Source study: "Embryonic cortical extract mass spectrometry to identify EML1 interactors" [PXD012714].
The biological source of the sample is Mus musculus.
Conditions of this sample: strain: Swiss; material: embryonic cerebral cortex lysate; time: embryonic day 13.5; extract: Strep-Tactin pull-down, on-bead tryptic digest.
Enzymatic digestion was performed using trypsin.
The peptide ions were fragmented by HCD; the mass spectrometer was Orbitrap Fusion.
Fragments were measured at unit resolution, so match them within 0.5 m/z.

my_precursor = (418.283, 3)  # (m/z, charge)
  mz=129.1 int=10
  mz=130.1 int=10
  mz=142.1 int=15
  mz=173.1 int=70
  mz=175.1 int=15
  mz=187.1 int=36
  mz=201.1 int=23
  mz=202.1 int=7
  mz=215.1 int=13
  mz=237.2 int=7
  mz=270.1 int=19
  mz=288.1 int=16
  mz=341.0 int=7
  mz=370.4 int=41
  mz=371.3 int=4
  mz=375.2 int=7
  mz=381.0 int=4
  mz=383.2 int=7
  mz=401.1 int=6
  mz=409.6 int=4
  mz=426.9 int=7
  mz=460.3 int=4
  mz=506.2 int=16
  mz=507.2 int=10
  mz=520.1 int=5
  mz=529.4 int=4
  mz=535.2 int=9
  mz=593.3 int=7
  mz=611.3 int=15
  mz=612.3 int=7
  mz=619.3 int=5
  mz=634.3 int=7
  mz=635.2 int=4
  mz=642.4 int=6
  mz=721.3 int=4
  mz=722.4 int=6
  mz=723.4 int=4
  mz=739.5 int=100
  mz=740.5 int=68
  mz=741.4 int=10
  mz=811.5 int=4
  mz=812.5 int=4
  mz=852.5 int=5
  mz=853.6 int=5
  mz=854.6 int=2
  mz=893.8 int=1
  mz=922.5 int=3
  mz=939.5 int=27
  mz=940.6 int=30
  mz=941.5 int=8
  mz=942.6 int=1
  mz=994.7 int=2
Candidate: NILTAILLLLR
Chance of being right: 0.99
Monoisotopic mass: 1251.8278 Da
Share of listed intensity explained: 36%
Bonds covered: 6 of 10
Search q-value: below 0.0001
Protein's organism: Mus musculus
Neutral mass: 1251.827 Da
Order taken from the database: N1-L3, A5-L7
Peak annotations: b7 739.5; b7++ 370.4; y3++ 201.1; y2-H2O 270.1; y2 288.1; y1 175.1; y3-H2O 383.2; b3 341.0; b8++ 426.9; y3 401.1; b8 852.5; y7 811.5; b7-H2O 721.3